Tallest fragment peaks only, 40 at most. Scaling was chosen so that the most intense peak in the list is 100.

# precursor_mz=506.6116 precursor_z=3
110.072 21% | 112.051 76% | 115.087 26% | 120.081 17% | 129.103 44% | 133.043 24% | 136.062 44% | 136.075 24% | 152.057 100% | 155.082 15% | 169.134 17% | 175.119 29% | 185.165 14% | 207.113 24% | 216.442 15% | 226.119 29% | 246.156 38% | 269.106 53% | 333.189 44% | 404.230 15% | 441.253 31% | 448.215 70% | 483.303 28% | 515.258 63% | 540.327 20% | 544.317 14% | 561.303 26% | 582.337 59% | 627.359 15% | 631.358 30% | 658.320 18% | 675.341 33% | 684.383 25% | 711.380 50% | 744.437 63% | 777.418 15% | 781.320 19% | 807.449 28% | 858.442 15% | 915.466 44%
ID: SLRPQPQPVPGDAR - good
Calculated mass: 1516.8110 Da | Error: +1.3 ppm | Cleavages seen: 5 of 13 | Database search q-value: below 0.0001 | Protein match: Calpain-9 (Capn9, Q9D805) | Location: 7-20 | Organism: Mus musculus | Neutral mass: 1516.813 Da | Residues whose order the peaks leave open: S1-Q5, P6-Q7, P8-V9, P10-D12
Ion assignments: y1 175.119 | y2 246.156 | b7 2+ 404.230 | y5 515.258 | b5 582.337 | y7 711.380 | b7 807.449
Probable co-eluting peptide: NRVIGSGC(cam)NLDSAR, 3+, precursor 506.92. Ions: y3 333.189 | y4 448.215 | b4 483.303 | b5 540.327 | y5 561.303 | b6 627.359 | y6 675.341 | b7 684.383

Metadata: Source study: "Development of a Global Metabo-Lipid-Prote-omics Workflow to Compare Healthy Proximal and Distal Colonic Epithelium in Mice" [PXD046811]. Derived from Mus musculus. Sample conditions: genotype: wild type; health: healthy. Protein cleavage by trypsin. Run on Q Exactive HF-X, fragmented with HCD.